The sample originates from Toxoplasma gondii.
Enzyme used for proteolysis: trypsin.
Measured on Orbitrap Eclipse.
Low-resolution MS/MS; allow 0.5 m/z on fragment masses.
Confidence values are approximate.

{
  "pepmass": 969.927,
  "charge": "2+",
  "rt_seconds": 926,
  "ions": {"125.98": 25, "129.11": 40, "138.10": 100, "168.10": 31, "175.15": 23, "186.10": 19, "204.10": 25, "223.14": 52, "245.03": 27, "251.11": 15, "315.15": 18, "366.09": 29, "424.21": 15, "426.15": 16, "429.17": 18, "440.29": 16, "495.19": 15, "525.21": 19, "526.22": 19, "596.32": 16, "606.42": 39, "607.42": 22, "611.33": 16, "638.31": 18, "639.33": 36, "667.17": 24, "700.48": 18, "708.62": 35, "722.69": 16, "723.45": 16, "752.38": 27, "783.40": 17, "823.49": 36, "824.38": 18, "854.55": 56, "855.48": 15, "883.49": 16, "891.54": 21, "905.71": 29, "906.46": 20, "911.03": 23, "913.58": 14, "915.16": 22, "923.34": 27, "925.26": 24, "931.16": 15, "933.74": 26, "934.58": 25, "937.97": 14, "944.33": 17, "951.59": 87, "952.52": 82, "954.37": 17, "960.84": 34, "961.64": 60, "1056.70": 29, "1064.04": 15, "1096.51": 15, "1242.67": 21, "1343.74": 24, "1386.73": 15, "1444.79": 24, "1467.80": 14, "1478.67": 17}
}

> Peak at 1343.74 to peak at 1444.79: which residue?
The gap amounts to 101.05; the matching residue is threonine (T) at residue mass 101.05.

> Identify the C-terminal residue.
That is lysine (K).

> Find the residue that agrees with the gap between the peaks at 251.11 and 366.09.
Gap 114.98: aspartate (D), residue mass 115.03.

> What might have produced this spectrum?
SYDETTGESDHQQWKK
Assignment confidence: 99%

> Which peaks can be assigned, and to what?
854.55  y6
1056.70  y8
1242.67  y10
1343.74  y11
1444.79  y12
251.11  b2
366.09  b3
495.19  b4
596.32  b5
883.49  b8
1478.67  b13
129.11  y1-H2O
700.48  y5-NH3
951.59  y7-H2O
223.14  a2
960.84  precursor-H2O²⁺
855.48  y6 isotope